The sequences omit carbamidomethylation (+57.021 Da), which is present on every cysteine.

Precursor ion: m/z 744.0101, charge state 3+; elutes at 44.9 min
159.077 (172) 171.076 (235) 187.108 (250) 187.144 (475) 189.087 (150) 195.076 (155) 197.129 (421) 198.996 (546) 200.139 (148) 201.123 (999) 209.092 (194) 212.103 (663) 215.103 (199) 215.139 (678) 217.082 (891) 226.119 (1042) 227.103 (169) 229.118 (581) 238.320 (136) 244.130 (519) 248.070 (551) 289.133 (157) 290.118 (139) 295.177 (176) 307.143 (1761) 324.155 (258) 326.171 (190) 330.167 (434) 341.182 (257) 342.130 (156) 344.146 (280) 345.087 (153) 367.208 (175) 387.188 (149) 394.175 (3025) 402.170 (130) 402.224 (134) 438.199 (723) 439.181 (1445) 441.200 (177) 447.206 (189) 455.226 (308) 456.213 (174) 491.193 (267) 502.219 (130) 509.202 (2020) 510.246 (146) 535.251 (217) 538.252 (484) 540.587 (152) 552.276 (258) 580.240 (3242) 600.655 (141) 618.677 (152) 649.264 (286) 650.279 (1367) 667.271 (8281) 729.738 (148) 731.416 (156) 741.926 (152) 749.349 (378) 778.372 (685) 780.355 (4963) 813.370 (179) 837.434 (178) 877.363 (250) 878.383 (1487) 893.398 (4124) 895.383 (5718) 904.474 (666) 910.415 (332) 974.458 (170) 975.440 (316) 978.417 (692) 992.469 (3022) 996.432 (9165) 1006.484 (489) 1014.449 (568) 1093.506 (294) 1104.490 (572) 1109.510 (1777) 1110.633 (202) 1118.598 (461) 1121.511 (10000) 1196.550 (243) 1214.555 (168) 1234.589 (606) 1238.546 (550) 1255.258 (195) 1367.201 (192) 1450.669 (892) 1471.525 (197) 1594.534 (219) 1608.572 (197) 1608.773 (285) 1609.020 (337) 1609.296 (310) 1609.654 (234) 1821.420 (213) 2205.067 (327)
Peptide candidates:
1. DKPNPPEDVEITDLSADSCK: high
Formula: C92H148N24O38S
Calculated monoisotopic mass: 2229.0107 Da
Error: -1.0 ppm
Bonds covered: 16 of 19
Measured neutral mass: 2229.008 Da
Fragment annotation: 307.143 y2 +CK; 394.175 y3 +S; 509.202 y4 +D; 580.240 y5 +A; 667.271 y6 +S; 780.355 y7 +L; 895.383 y8 +D; 996.432 y9 +T; 1109.510 y10 +I; 1238.546 y11 +E; 244.130 b2 +DK; 341.182 b3 +P; 455.226 b4 +N; 552.276 b5 +P; 778.372 b7 +PE; 893.398 b8 +D; 447.206 b8^2; 992.469 b9 +V; 1121.511 b10 +E; 1234.589 b11 +I; 1450.669 b13 +TD; 289.133 y2-H2O; 290.118 y2-NH3; 491.193 y4-H2O; 649.264 y6-H2O; 978.417 y9-H2O; 226.119 b2-H2O; 227.103 b2-NH3; 324.155 b3-NH3; 438.199 b4-NH3; 535.251 b5-NH3; 974.458 b9-H2O; 975.440 b9-NH3; 1104.490 b10-NH3; 910.415 b17-NH3^2; 159.077 internal SA; 187.108 internal DV-CO; 187.144 internal IT-CO; 189.087 internal TD-CO; 197.129 internal IT-H2O; 201.123 internal LS; 212.103 internal PN; 215.103 internal DV; 215.139 internal IT; 217.082 internal TD; 229.118 internal VE; 248.070 internal SC; 330.167 internal ITD; 342.130 internal PED; 344.146 internal EDV; 387.188 internal DLSA; 439.181 internal PPED; 441.200 internal PEDV; 538.252 internal PPEDV; 650.279 internal PNPPED

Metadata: The sample originates from Schistosoma mansoni. Recorded for this sample: material: esophageal fragment; time: adult, 45 days after mouse infection. The proteins had been digested by trypsin.